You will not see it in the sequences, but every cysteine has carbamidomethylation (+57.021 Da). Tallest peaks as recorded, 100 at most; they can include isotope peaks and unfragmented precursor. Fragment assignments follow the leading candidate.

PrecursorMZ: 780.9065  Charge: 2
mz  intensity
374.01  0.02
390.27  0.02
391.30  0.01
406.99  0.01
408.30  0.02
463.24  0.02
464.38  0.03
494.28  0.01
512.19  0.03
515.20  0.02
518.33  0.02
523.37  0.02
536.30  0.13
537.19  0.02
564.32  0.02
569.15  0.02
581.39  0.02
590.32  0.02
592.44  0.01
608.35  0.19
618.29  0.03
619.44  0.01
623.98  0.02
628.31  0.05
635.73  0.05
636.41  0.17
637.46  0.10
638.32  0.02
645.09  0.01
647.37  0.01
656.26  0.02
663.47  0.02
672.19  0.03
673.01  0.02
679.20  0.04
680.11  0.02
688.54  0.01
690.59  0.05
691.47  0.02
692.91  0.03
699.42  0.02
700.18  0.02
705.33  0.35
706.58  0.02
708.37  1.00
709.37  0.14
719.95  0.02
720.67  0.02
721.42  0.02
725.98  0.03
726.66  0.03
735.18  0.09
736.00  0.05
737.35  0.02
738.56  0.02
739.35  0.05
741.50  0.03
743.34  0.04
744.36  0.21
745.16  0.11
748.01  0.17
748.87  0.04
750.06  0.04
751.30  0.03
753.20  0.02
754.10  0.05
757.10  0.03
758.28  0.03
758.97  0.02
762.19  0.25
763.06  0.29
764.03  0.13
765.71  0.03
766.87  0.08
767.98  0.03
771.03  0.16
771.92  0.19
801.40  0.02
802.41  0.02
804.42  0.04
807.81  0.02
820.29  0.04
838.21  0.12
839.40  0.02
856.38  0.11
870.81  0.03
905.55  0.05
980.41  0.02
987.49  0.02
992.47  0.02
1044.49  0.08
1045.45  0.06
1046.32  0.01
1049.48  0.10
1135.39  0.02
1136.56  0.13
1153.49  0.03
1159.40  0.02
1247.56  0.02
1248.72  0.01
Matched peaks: b5 512.19, b6 569.15, y5 608.35, b7 656.26, y6 705.33, b8-H2O 739.35, p-H2O 2+ 771.92, y7 804.42, b9-H2O 838.21, b9-H2O isotope 839.40, b9 856.38, y8 905.55, y10 1049.48, y11 1136.56, b12 1153.49
First choice: GTEHSGSTVPSILNR[Label:13C(6)]
Confidence: 99%
Chemical formula: C58[13C]6H107N21O24 | Calculated mass: 1559.7999 Da | Intensity explained: 23% | Protein: V-type proton ATPase 116 kDa subunit a 1 (Atp6v0a1, Q9Z1G4) | Position in protein: 347-361 | Measured neutral mass: 1559.798 Da

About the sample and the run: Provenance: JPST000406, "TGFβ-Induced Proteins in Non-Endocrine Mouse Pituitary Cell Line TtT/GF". The sample was sourced from Mus musculus. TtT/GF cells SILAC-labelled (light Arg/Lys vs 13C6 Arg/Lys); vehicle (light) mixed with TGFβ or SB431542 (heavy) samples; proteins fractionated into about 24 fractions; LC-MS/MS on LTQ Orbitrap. Experimental condition: strain: TtT/GF; material: cultured cells; silac mix: vehicle (light) and SB431542 TGFβ receptor I inhibitor (heavy); fraction: fraction 16. Enzyme used for proteolysis: trypsin. Data acquired on LTQ Orbitrap. Low-resolution MS/MS; allow 0.5 m/z on fragment masses.